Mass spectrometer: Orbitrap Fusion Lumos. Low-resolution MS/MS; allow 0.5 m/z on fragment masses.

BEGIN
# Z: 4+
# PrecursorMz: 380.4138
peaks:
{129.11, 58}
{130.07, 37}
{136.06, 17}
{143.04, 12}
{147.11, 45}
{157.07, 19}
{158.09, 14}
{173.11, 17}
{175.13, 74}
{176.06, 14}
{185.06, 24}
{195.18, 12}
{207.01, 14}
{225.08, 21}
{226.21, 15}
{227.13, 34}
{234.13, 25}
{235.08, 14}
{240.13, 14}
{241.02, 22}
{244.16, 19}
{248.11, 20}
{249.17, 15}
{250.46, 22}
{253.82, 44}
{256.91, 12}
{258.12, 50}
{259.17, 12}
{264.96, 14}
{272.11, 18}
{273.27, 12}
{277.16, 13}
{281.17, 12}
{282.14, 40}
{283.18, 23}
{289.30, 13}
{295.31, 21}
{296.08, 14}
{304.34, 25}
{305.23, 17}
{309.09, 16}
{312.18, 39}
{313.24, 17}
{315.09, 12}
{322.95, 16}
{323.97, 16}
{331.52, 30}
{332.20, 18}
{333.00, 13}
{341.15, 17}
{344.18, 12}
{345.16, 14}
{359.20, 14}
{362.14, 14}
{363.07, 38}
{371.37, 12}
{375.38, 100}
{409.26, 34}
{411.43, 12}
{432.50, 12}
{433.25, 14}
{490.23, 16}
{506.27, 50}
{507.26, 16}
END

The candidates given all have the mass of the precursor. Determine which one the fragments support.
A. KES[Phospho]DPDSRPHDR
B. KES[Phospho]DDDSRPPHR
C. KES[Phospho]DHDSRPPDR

Selected: B, KES[Phospho]DDDSRPPHR. Looking at matched b and y ions, we get 10 for A, 14 for B and 7 for C.

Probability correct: 99%
Ions assigned: 175.13 [y1] | 240.13 [b2-H2O] | 253.82 [y4^2] | 258.12 [b2] | 312.18 [y2] | 375.38 [y6^2] | 409.26 [y3] | 490.23 [y8^2] | 506.27 [y4]